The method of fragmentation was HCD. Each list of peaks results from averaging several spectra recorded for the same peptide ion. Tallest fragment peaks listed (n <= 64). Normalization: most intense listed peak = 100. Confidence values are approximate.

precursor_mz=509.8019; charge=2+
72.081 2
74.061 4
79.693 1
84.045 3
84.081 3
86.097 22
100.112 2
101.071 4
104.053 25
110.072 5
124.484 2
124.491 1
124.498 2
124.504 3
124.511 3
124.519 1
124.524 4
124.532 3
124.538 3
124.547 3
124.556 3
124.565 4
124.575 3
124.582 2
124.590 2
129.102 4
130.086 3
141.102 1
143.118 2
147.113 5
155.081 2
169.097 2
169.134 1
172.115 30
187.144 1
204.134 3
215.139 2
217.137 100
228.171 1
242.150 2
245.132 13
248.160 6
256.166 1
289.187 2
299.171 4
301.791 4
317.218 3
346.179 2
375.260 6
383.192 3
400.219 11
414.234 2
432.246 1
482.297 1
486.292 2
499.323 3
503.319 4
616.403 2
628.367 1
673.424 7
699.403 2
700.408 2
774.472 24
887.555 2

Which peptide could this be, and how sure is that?
MITGIQI[+14.0157]TK (confidence 99%)

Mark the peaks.
74.061 = immonium T | 84.045 = immonium Q-NH3 | 84.081 = immonium K-NH3 | 86.097 = immonium L/I | 101.071 = immonium Q | 104.053 = immonium M | 129.102 = y1-H2O | 130.086 = y1-NH3 | 147.113 = y1 | 187.144 = int IT-CO | 215.139 = int IT | 217.137 = a2 | 228.171 = int QI[+14.0157]-CO | 242.150 = int IQ | 245.132 = b2 | 248.160 = y2 | 256.166 = int QI[+14.0157] | 299.171 = int GIQ | 346.179 = b3 | 375.260 = y3 | 400.219 = int TGIQ | 486.292 = y4-NH3 | 503.319 = y4 | 616.403 = y5 | 673.424 = y6 | 774.472 = y7 | 887.555 = y8

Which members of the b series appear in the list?
b2 and b3.

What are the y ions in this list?
y1, y2, y3, y4, y5, y6, y7 and y8.